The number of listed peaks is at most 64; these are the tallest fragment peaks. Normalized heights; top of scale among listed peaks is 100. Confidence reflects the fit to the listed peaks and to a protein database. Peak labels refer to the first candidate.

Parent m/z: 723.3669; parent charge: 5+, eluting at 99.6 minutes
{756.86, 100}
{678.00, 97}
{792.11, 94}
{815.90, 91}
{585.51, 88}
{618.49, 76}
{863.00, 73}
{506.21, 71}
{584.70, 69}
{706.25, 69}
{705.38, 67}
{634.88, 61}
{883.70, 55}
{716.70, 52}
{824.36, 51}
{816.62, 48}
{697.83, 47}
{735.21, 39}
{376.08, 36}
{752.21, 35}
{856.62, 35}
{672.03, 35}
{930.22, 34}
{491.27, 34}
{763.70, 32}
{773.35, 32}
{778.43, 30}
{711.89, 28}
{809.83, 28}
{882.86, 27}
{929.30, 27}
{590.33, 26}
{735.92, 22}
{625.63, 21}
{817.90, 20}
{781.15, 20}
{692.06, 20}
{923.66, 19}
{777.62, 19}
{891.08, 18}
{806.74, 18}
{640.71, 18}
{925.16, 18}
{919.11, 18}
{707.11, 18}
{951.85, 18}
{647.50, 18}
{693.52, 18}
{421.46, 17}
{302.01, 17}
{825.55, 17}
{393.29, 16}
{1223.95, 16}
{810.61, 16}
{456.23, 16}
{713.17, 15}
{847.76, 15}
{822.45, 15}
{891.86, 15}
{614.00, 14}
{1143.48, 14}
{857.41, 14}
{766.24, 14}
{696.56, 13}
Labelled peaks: 376.08 y(1) | 491.27 y(2) | 590.33 y(3) | 705.38 y(4) | 584.70 y(8)^2 | 792.11 y(12)^2 | 856.62 y(13)^2 | 925.16 y(14)^2 | 778.43 y(18)^3 | 393.29 b(1) | 506.21 b(2) | 1143.48 b(8) | 882.86 b(13)^2 | 951.85 b(14)^2 | 634.88 b(14)^3 | 678.00 b(15)^3 | 735.21 b(17)^3 | 815.90 b(19)^3 | 824.36 y(19)^3 or y(5)-18 | 929.30 b(6) or y(22)^3
Candidate: (+229.16)-YLPPQTVDHINQEHEGDLEPQTHDVDK(+229.16) (0.99)
Modifications: a TMT 6/10/11-plex tag on the N-terminus and a TMT 6/10/11-plex tag on K27
Mass error: +2.3 ppm
Explained intensity: 41%
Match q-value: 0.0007
Taxon: Mus musculus
Precursor neutral mass: 3611.798 Da
Order taken from the database: P3-D8, I10-E13, G16-D17, L18-E19, P20-H23

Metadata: The study's record names Homo sapiens and Mus musculus. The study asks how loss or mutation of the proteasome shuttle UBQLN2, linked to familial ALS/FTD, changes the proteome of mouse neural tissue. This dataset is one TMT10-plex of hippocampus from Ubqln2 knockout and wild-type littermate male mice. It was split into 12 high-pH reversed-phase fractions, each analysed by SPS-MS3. Experimental condition: material: hippocampus; tmt channels: Ubqln2 knockout and wild type littermates mixed; method: TMT10-plex SPS-MS3, Orbitrap Fusion; fraction: 8. The sample was digested using trypsin. These are CID spectra. Fragment m/z values are accurate only to about 0.5.